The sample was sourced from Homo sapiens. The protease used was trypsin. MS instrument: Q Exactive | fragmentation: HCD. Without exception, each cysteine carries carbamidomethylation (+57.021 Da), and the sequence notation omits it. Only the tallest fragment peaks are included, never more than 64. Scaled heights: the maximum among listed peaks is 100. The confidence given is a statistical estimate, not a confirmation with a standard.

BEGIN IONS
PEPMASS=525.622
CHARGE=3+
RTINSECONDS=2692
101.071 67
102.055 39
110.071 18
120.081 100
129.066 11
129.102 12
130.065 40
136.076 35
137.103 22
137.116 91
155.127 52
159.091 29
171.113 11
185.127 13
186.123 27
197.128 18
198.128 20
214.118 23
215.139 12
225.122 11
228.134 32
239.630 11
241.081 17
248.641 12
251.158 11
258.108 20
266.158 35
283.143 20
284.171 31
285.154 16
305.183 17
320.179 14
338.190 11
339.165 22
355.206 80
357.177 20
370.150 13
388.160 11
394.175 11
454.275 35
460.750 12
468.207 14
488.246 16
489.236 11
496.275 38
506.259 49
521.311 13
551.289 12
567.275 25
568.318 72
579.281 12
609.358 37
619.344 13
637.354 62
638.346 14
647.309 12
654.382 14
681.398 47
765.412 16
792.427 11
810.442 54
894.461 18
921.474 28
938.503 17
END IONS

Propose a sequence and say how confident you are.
{"K[Label:13C(6)15N(2)]GGSWIQEINVAEK[Label:13C(6)15N(2)]": "99%"}

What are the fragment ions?
155.127 is y1, 284.171 is y2, 355.206 is y3, 454.275 is y4, 568.318 is y5, 681.398 is y6, 810.442 is y7, 938.503 is y8, 619.344 is y10²⁺, 251.158 is b3, 338.190 is b4, 637.354 is b6, 765.412 is b7, 894.461 is b8, 137.116 is y1-H2O, 266.158 is y2-H2O, 551.289 is y5-NH3, 792.427 is y7-H2O, 921.474 is y8-NH3, 460.750 is y8-H2O²⁺, 320.179 is b4-H2O, 506.259 is b5-H2O, 609.358 is a6, 171.113 is int(VA), 186.123 is int(NV-CO), 214.118 is int(NV), 228.134 is int(IN), 258.108 is int(QE), 285.154 is int(NVA), 339.165 is int(EIN-H2O), 357.177 is int(EIN), 388.160 is int(GGSW), 101.071 is imm Q, 102.055 is imm E, 159.091 is imm W

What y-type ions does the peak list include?
y1, y2, y3, y4, y5, y6, y7, y8 and y10.

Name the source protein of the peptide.
DNA-dependent protein kinase catalytic subunit (PRKDC, P78527), residues 4023 to 4036.

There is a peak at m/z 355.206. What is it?
m/z 355.206 corresponds to y3, i.e. the last 3 residues (AEK), charge 1+.